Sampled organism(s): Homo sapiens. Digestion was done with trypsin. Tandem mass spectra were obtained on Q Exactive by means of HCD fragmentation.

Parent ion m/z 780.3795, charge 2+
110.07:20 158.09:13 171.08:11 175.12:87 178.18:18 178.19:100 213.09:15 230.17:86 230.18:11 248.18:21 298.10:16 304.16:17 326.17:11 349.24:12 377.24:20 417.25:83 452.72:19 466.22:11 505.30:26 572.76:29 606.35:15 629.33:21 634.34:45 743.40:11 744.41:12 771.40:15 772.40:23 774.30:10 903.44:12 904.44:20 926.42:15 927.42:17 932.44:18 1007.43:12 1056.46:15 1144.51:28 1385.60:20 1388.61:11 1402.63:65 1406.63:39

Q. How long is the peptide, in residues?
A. 10 amino acid residues.

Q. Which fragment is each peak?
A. {"110.07": "H immonium", "158.09": "y1-17", "175.12": "y1", "230.17": "cleaved tag", "304.16": "y2", "326.17": "internal PDL", "349.24": "a1", "377.24": "b1", "417.25": "y3", "466.22": "b5^2", "505.30": "b2", "606.35": "a3", "629.33": "y5", "634.34": "b3", "743.40": "a4", "771.40": "b4", "926.42": "y7", "927.42": "y7 13C"}

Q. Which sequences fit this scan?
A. (+229.16)-FQEHC(+57.02)PDLER (near certain, 99%)

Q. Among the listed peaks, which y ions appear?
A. y1, y2, y3, y5 and y7.

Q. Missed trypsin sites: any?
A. No.

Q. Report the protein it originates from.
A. Periplakin (PPL, O60437), residues 690 to 699.

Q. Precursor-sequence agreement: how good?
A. The expected m/z is 780.3773, making the error +2.8 ppm.